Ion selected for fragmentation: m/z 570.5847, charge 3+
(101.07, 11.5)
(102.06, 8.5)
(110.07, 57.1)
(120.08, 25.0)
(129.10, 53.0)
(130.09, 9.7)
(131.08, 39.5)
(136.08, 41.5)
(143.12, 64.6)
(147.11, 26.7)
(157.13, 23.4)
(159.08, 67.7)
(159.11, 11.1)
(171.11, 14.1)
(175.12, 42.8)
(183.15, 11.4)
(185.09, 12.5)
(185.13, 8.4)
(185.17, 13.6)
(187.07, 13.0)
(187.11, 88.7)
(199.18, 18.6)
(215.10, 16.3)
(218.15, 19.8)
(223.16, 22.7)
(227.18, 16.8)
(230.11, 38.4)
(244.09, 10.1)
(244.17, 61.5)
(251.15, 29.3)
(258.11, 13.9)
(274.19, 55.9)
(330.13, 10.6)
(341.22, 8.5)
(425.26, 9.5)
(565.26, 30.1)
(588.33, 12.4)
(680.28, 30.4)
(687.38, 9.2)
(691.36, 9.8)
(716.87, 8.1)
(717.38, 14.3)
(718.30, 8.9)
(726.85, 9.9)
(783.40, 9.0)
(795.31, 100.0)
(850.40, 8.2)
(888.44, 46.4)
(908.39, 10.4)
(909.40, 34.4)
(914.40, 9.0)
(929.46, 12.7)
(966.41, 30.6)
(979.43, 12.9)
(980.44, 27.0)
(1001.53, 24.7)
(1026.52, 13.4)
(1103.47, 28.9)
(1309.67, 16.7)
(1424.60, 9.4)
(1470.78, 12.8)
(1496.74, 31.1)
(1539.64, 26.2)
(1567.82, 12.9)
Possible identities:
* AVDGTYHGEFEDDVR	99%
Molecular formula: C73H104N20O28 | Calculated mass: 1708.7329 Da | Precursor mass error: -0.4 ppm | Protein match: MORN repeat-containing protein (Tb10.70.0600, Q38AY3) | Protein positions: 465-479 | Protein's organism: Trypanosoma brucei | Measured neutral mass: 1708.732 Da
Fragment annotation:
175.12,y1+ +R
274.19,y2+ +V
909.40,y7+
966.41,y8+ +G
1103.47,y9+ +H
1424.60,y12+ +GTY
1539.64,y13+ +D
171.11,b2+ +AV
143.12,a2+
330.13,int DDV
102.06,imm E
110.07,imm H
120.08,imm F
136.08,imm Y

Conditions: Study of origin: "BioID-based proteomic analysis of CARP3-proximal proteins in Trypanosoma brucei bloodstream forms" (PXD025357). The specimen is from Trypanosoma brucei. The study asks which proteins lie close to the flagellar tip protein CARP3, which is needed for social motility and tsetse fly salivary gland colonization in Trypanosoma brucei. Experimental condition: material: cells; time: bloodstream form. Digested with trypsin. Tandem mass spectra were obtained on Q Exactive. Note that fragments of known charge are reported as if singly charged.